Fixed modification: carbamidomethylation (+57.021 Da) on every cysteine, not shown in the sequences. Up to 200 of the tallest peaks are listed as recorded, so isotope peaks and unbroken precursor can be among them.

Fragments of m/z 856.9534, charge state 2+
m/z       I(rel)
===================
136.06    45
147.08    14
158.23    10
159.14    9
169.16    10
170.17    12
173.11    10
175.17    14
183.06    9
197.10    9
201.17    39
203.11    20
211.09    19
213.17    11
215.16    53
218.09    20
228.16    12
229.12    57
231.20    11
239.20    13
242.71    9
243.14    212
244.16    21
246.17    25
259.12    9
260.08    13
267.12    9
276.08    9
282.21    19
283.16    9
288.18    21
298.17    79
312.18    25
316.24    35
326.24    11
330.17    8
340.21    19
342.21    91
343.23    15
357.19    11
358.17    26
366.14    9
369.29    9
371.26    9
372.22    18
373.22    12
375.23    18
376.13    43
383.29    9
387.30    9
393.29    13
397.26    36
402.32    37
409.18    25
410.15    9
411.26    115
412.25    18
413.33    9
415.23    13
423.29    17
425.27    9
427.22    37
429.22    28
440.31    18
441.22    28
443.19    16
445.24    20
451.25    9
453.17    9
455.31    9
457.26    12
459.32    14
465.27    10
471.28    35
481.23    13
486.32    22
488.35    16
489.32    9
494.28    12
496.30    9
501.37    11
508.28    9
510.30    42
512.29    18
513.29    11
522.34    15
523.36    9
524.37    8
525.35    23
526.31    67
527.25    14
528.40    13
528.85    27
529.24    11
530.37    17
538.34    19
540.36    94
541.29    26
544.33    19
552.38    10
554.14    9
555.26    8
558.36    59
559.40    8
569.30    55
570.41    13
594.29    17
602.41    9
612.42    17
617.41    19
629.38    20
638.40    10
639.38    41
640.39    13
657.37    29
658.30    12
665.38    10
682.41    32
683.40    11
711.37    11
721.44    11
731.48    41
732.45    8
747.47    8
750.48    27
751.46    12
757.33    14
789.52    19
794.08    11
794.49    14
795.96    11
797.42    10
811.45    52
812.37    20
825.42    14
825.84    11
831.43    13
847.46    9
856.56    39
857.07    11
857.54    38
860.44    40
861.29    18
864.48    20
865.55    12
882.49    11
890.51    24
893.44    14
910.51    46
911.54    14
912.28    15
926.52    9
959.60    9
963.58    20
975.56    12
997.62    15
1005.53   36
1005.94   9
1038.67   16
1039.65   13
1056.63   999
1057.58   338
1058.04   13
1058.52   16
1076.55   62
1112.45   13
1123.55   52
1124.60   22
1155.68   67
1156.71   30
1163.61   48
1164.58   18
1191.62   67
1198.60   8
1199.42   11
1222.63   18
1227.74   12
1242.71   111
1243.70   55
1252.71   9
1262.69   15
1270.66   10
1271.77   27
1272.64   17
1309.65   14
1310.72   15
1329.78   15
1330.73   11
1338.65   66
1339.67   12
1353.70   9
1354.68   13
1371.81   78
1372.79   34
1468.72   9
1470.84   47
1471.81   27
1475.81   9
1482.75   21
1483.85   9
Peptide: IEVESVPVENEIEVK
Confidence in the match: very strong, 99%
Lower-ranked matches: none close
PTMs: none | Error: +2.5 ppm | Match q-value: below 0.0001 | Protein match: Excalibur domain protein (Nmar_1467, A9A3V1) | Protein's organism: Nitrosopumilus maritimus | Order not shown by the fragments: I1-E2, P7-V8, N10-I12, V14-K15
Annotation: 215.16 a2, 229.12 y2-NH3, 243.14 b2, 246.17 y2, 342.21 b3, 358.17 y3-NH3, 528.85 y9(2+), 540.36 b5-H2O, 558.36 b5, 559.40 b5 iso1, 639.38 b6-H2O, 640.39 b6-H2O iso1, 657.37 b6, 658.30 b6 iso1, 731.48 y6, 732.45 y6 iso1, 860.44 y7, 861.29 y7 iso1, 1056.63 y9, 1057.58 y9 iso1, 1155.68 y10, 1156.71 y10 iso1, 1242.71 y11, 1243.70 y11 iso1, 1338.65 b12, 1339.67 b12 iso1, 1371.81 y12, 1372.79 y12 iso1, 1470.84 y13, 1471.81 y13 iso1

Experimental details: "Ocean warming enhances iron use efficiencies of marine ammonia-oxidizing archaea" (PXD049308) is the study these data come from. Derived from Nitrosopumilus maritimus SCM1. Experimental condition: strain: SCM1; material: whole cells; medium: trace metal clean medium with 1 mM ammonia. Proteins were proteolysed with trypsin. The measurements were made on Orbitrap Fusion. Expect fragment mass errors of up to 0.5 m/z.